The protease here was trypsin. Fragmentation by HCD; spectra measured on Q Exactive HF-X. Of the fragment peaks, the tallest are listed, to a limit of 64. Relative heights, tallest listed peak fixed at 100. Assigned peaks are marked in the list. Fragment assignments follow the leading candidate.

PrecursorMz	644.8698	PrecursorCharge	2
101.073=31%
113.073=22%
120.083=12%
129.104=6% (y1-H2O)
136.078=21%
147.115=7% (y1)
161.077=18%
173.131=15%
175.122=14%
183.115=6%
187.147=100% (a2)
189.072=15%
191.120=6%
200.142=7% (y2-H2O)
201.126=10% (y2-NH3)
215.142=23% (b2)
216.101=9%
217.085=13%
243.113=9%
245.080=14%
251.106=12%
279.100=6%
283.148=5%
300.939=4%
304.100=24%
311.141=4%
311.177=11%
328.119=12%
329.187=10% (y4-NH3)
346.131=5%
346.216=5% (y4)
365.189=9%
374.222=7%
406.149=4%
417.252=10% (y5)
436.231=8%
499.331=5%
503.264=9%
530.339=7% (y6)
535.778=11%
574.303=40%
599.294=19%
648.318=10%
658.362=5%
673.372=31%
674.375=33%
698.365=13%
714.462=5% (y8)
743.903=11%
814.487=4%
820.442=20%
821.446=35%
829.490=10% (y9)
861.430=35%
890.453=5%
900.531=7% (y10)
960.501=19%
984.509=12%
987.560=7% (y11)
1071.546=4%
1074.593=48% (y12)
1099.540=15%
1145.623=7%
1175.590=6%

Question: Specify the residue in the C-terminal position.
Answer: Lysine, i.e. K.

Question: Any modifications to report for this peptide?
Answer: None to report.

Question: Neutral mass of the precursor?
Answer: It comes to 1287.725 Da, via (m/z − 1.00728) × 2.

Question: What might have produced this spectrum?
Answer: TISSADALIAAGAK, probability 99%
Another precursor seems to contribute: GMDYFVAEQAR/2 at m/z 643.81, with y1 175.122, b2 189.072, b3 304.100, y3 374.222, y4 503.264, y5 574.303, y6 673.372, y7 820.442